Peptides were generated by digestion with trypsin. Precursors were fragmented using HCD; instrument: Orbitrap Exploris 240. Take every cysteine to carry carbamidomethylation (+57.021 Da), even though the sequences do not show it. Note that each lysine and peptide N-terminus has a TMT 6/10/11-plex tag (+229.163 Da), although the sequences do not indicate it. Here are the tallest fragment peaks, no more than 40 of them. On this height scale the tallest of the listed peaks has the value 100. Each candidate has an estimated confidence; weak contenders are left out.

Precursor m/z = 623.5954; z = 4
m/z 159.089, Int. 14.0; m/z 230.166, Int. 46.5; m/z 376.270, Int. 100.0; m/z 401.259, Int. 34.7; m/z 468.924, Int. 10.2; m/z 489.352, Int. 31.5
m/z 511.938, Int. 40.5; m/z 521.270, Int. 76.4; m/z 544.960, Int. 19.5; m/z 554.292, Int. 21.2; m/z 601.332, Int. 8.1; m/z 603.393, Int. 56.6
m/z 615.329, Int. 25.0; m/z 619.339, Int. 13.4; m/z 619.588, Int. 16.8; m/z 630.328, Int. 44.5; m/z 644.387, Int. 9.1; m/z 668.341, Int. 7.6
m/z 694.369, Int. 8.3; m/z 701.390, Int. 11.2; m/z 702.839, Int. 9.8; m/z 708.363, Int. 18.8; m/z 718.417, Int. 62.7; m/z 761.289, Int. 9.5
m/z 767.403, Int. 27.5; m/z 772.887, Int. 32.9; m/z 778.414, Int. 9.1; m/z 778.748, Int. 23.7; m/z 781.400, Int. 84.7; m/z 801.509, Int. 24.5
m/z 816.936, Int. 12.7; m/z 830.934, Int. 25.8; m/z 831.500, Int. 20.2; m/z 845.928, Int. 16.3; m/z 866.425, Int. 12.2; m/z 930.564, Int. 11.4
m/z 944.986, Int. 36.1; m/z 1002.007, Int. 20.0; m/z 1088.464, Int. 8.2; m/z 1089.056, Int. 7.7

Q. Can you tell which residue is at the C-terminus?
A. Lysine [K].

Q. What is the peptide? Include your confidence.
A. VKDERCWEVIDNIK
Match confidence: confident

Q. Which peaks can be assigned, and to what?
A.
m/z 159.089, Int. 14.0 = imm(W); m/z 230.166, Int. 46.5 = whole tag; m/z 376.270, Int. 100.0 = y1; m/z 401.259, Int. 34.7 = b3^2; m/z 468.924, Int. 10.2 = n/a; m/z 489.352, Int. 31.5 = y2
m/z 511.938, Int. 40.5 = n/a; m/z 521.270, Int. 76.4 = b8^3; m/z 544.960, Int. 19.5 = n/a; m/z 554.292, Int. 21.2 = b9^3; m/z 601.332, Int. 8.1 = n/a; m/z 603.393, Int. 56.6 = y3
m/z 615.329, Int. 25.0 = b6-17^2; m/z 619.339, Int. 13.4 = p-17^4; m/z 619.588, Int. 16.8 = p-17^4+i; m/z 630.328, Int. 44.5 = b11^3; m/z 644.387, Int. 9.1 = n/a; m/z 668.341, Int. 7.6 = b12^3
m/z 694.369, Int. 8.3 = n/a; m/z 701.390, Int. 11.2 = y4-17; m/z 702.839, Int. 9.8 = n/a; m/z 708.363, Int. 18.8 = b7-17^2; m/z 718.417, Int. 62.7 = y4; m/z 761.289, Int. 9.5 = n/a
m/z 767.403, Int. 27.5 = n/a; m/z 772.887, Int. 32.9 = b8-17^2; m/z 778.414, Int. 9.1 = n/a; m/z 778.748, Int. 23.7 = n/a; m/z 781.400, Int. 84.7 = b8^2; m/z 801.509, Int. 24.5 = b3
m/z 816.936, Int. 12.7 = n/a; m/z 830.934, Int. 25.8 = b9^2; m/z 831.500, Int. 20.2 = y5; m/z 845.928, Int. 16.3 = y11^2; m/z 866.425, Int. 12.2 = n/a; m/z 930.564, Int. 11.4 = n/a
m/z 944.986, Int. 36.1 = b11^2; m/z 1002.007, Int. 20.0 = b12^2; m/z 1088.464, Int. 8.2 = n/a; m/z 1089.056, Int. 7.7 = n/a

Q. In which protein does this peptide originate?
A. FSD1-like protein (Fsd1l, Q8BYN5), residues 213 to 226.

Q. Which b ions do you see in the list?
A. b3, b8, b9, b11 and b12.